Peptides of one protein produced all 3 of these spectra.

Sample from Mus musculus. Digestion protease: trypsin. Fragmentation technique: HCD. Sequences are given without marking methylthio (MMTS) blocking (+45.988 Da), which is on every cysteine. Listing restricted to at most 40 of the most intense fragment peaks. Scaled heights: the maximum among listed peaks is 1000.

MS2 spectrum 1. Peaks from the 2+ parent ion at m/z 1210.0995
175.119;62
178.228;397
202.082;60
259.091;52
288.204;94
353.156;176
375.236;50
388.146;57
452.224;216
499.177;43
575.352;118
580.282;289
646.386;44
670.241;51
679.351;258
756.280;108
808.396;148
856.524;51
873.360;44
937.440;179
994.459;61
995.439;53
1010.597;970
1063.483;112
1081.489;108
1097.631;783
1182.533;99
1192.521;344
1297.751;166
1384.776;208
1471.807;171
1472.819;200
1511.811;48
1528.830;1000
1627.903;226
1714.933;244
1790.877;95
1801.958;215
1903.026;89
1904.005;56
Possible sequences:
1) NSGEETSSVGSSSISPGPLASLSLR 99%
Explained peaks: 175.119 is y1 | 288.204 is y2 | 375.236 is y3 | 575.352 is y5 | 646.386 is y6 | 856.524 is y8 | 1010.597 is y10 | 1097.631 is y11 | 1297.751 is y13 | 1384.776 is y14 | 1471.807 is y15 | 1528.830 is y16 | 1627.903 is y17 | 1714.933 is y18 | 1801.958 is y19 | 1903.026 is y20 | 202.082 is b2 | 388.146 is b4 | 1511.811 is y16-NH3 | 499.177 is b5-H2O | 873.360 is b9-H2O | 259.091 is int EE | 1472.819 is y15 iso1

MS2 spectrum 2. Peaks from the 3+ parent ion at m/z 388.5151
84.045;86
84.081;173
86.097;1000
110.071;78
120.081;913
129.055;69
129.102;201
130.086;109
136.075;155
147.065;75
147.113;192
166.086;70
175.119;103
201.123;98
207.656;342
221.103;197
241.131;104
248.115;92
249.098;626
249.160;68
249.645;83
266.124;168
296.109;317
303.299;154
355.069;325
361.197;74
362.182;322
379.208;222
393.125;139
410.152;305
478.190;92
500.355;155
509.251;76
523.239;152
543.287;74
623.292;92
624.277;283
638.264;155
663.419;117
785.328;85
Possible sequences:
1) QHLFDLNCK 99%
Explained peaks: 147.113 is y1 | 296.109 is y2 | 410.152 is y3 | 523.239 is y4 | 638.264 is y5 | 785.328 is y6 | 266.124 is b2 | 379.208 is b3 | 129.102 is y1-H2O | 130.086 is y1-NH3 | 393.125 is y3-NH3 | 248.115 is b2-H2O | 249.098 is b2-NH3 | 361.197 is b3-H2O | 362.182 is b3-NH3 | 509.251 is b4-NH3 | 623.292 is b5-H2O | 624.277 is b5-NH3 | 84.045 is Q-NH3 immonium | 84.081 is K-NH3 immonium | 86.097 is L/I immonium | 110.071 is H immonium | 120.081 is F immonium

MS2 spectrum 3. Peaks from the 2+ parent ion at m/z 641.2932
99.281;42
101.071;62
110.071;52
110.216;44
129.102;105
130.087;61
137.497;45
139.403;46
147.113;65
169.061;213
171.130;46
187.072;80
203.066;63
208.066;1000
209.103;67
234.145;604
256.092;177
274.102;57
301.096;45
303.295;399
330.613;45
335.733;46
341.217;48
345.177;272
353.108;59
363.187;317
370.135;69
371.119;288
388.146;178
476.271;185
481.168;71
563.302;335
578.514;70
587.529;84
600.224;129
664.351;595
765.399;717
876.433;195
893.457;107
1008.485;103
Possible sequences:
1) EGSDQTTSIESK 99%
Explained peaks: 147.113 is y1 | 234.145 is y2 | 363.187 is y3 | 476.271 is y4 | 563.302 is y5 | 664.351 is y6 | 765.399 is y7 | 893.457 is y8 | 1008.485 is y9 | 187.072 is b2 | 274.102 is b3 | 129.102 is y1-H2O | 130.087 is y1-NH3 | 345.177 is y3-H2O | 876.433 is y8-NH3 | 169.061 is b2-H2O | 256.092 is b3-H2O | 371.119 is b4-H2O | 600.224 is b6-H2O | 203.066 is int SD | 388.146 is int GSDQ | 101.071 is Q immonium

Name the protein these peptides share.
PHD finger protein 3 (Phf3, B2RQG2).